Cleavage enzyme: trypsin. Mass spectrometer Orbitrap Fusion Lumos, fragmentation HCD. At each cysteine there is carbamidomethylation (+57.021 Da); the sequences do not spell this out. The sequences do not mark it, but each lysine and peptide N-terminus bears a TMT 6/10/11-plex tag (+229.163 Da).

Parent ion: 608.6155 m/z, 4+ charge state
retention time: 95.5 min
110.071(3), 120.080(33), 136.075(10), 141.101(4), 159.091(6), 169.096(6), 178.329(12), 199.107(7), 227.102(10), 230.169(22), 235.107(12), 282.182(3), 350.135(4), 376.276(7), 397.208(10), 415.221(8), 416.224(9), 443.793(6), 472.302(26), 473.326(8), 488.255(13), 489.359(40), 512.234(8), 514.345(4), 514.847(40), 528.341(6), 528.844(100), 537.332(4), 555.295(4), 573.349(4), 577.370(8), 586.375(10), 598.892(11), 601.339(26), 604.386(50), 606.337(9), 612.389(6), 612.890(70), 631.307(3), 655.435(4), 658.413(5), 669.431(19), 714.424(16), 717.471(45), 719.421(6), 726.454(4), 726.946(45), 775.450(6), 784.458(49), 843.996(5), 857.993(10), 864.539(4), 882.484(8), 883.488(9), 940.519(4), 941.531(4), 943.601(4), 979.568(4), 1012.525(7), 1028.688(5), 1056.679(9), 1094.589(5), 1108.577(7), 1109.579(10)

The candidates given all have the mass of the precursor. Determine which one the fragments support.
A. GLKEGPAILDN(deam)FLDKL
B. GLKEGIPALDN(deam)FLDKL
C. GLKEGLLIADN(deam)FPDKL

Choose B, GLKEGIPALDN(deam)FLDKL. b and y ions that find a matching peak: 14 for A, 17 for B and 7 for C.

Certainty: 99%
Matched peaks:
120.080 → imm. F
141.101 → int. PA-CO
169.096 → int. PA
230.169 → tag ion
282.182 → int. IPA
397.208 → int. EGIP
443.793 → b4++
472.302 → b5++
489.359 → y2
512.234 → int. PALDN(deam)
528.844 → b6++
577.370 → b7++
586.375 → y3-H2O
604.386 → y3
612.890 → b8++
669.431 → b9++
717.471 → y4
726.946 → b10++
775.450 → b11-H2O++
784.458 → b11++
857.993 → b12++
864.539 → y5
943.601 → b5
979.568 → y6
1028.688 → a6
1056.679 → b6
1094.589 → y7